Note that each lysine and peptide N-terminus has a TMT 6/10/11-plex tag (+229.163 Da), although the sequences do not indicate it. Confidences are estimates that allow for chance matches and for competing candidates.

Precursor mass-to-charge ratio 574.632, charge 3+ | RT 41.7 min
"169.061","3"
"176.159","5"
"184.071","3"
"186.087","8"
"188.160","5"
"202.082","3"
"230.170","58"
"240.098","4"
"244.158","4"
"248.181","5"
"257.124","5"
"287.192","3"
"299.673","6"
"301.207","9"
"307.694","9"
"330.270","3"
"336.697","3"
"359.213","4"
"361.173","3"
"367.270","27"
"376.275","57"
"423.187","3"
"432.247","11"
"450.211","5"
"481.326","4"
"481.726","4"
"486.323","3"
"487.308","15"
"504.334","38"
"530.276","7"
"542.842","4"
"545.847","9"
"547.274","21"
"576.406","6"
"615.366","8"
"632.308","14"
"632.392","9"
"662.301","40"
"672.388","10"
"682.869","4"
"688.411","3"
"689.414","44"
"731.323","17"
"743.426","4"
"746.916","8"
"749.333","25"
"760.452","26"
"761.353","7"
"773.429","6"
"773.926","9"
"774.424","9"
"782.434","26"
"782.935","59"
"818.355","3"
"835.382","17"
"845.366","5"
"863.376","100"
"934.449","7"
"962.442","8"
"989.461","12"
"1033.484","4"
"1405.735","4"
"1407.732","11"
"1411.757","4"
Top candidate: AMDDSNVAGQQK
Posterior probability: 99%
Molecular formula: C65[13C]8H122N18[15N]2O25S; Bond coverage: 11 of 11; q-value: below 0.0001; Protein: Carnitine O-acetyltransferase (CRAT, A0A9L0RUL7)
Fragment matches:
863.376 → b(6)
230.170 → intact tag
376.275 → y(1)
689.414 → y(4)
662.301 → b(4)
504.334 → y(2)
760.452 → y(5)
749.333 → b(5)
547.274 → b(3)
835.382 → a(6)
731.323 → b(5)-H2O
487.308 → y(2)-NH3
432.247 → b(2)
672.388 → y(4)-NH3
301.207 → b(1)
632.392 → y(3)
962.442 → b(7)
615.366 → y(3)-NH3
186.087 → int. GQ
934.449 → a(7)
845.366 → b(6)-H2O
257.124 → int. QQ
244.158 → y(2)-NH3^2
743.426 → y(5)-NH3
1033.484 → b(8)
336.697 → y(4)-NH3^2
202.082 → int. SN
486.323 → y(2)-H2O
184.071 → int. SN-H2O

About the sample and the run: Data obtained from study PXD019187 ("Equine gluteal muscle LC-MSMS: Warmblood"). Organism of origin: Equus caballus. Snap-frozen gluteal muscle in RIPA buffer; FASP trypsin digest; C18 desalting; TMT10 labelling, pooled; OFFGEL fractionation into 12 fractions; EASY-nLC 1200 C18 nano-LC; Q Exactive HF-X, top 20 HCD. The protease here was trypsin.